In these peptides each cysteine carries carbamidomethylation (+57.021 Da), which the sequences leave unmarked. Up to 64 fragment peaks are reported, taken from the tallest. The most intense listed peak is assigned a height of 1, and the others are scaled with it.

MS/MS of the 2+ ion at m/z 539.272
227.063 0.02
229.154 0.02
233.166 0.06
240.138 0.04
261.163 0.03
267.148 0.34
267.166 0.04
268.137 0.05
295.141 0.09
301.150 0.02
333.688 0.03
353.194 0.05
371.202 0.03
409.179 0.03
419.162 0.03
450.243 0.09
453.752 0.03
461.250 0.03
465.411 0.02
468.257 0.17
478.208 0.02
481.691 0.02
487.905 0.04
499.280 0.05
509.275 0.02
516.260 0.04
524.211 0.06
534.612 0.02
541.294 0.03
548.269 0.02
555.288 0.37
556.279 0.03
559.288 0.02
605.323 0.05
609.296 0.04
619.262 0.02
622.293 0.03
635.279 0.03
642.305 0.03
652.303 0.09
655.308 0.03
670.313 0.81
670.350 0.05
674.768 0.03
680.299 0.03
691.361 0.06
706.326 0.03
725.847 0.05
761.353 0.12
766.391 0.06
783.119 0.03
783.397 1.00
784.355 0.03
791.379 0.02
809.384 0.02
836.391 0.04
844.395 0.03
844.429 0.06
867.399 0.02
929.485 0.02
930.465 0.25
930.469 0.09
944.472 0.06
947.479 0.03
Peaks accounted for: 371.20 y3; 468.26 y4; 555.29 y5; 670.31 y6; 783.40 y7; 930.47 y8; 295.14 b2; 844.40 b7; 353.19 y3-H2O; 450.24 y4-H2O; 652.30 y6-H2O; 267.15 a2; 409.18 int(SPHS)
Peptide call: FFIDSPHSK (near certain)
Elemental formula: C51H72N12O14
Share of listed intensity explained: 61%
Bond coverage: 7 of 8
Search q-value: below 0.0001
Protein: Vacuolar morphogenesis protein 6 (VAM6, Q07468)
Species: Saccharomyces cerevisiae
Neutral mass: 1076.529 Da
Residues whose order the peaks leave open: S8-K9

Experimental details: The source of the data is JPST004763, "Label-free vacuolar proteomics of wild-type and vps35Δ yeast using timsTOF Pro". The analysed material came from Saccharomyces cerevisiae. Peptides were produced with trypsin as the protease. The mass spectrometer was timsTOF Pro.